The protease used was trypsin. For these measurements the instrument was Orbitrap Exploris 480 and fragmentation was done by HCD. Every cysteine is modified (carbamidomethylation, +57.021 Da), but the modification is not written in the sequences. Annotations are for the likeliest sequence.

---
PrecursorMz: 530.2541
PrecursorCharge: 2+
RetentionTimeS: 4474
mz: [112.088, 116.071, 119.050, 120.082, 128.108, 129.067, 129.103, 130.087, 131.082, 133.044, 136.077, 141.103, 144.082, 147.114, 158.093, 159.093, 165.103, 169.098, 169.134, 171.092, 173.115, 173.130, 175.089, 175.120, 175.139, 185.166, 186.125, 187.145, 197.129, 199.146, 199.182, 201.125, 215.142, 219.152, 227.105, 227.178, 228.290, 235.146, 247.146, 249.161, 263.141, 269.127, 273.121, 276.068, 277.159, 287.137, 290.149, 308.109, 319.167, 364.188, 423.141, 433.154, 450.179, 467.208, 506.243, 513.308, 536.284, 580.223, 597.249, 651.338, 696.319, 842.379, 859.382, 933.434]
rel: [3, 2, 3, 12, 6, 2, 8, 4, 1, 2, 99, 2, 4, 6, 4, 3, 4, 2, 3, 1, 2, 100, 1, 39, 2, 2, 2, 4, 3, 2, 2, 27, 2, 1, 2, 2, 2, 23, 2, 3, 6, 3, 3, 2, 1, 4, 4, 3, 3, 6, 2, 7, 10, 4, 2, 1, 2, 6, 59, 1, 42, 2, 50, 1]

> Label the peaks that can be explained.
175.120: y1 +R
290.149: y2 +D
450.179: y3 +C
597.249: y4 +F
696.319: y5 +V
859.382: y6 +Y
201.125: b2 +SL
364.188: b3 +Y
158.093: y1-17
273.121: y2-17
433.154: y3-17
580.223: y4-17
173.130: a2
219.152: VF-28 internal
235.146: YV-28 internal
247.146: VF internal
249.161: LY-28 internal
263.141: YV internal
276.068: CD internal
277.159: LY internal
308.109: FC internal
112.088: immonium R-17
120.082: immonium F
133.044: immonium C(cam)
136.077: immonium Y

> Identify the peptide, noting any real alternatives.
SLYVFCDR - 99%